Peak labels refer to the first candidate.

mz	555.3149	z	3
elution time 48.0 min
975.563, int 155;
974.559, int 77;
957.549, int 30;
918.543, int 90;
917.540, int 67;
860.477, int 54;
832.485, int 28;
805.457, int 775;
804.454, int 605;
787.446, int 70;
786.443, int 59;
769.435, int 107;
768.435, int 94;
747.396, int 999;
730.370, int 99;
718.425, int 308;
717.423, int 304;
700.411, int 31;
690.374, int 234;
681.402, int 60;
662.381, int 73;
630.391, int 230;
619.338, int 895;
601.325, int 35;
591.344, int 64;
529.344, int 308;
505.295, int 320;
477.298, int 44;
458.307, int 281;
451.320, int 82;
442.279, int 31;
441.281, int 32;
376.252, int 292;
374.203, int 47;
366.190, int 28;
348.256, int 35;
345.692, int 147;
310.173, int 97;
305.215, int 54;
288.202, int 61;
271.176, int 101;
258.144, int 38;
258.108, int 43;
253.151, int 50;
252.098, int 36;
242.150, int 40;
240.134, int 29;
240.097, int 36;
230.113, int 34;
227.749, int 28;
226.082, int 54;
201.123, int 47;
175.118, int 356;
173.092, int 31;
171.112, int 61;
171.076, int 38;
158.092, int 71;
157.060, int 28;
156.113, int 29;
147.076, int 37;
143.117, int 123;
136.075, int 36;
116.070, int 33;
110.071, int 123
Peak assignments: 175.12 is y1 +R; 288.20 is y2 +L; 458.31 is y4 +GL; 529.34 is y5 +A; 630.39 is y6 +T; 717.42 is y7 +S; 804.45 is y8 +S; 917.54 is y9 +L; 974.56 is y10 +G; 376.25 is b1 +(+304.21)-A; 505.30 is b2 +E; 619.34 is b3 +N; 690.37 is b4 +A; 747.40 is b5 +G; 860.48 is b6 +L; 158.09 is y1-NH3; 271.18 is y2-NH3; 441.28 is y4-NH3; 786.44 is y8-H2O; 601.33 is b3-H2O; 730.37 is b5-NH3; 348.26 is a1; 477.30 is a2; 591.34 is a3; 662.38 is a4; 832.49 is a6; 143.12 is GL-CO internal; 171.11 is GL internal; 173.09 is TA internal; 201.12 is LS internal; 230.11 is TAG internal; 240.13 is GLS-H2O internal; 242.15 is AGL internal; 258.14 is GLS internal; 305.22 is whole tag
Likeliest peptide: (+304.21)-AENAGLSSTAGLLR (very strong)
Mods: a TMTpro tag on the N-terminus; Elemental formula: C64[13C]7H123N19[15N]2O24; Mass error: +0.2 ppm; Matched intensity: 69%; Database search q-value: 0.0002; Protein: Transcription factor JunB (JUNB, P17275); Protein positions: 305-318; Species: Homo sapiens

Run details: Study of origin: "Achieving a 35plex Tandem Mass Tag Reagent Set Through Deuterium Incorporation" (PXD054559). In terms of species, the sample is from Homo sapiens. The sample: material: cells. Cleavage enzyme: trypsin. The fragments were produced by HCD.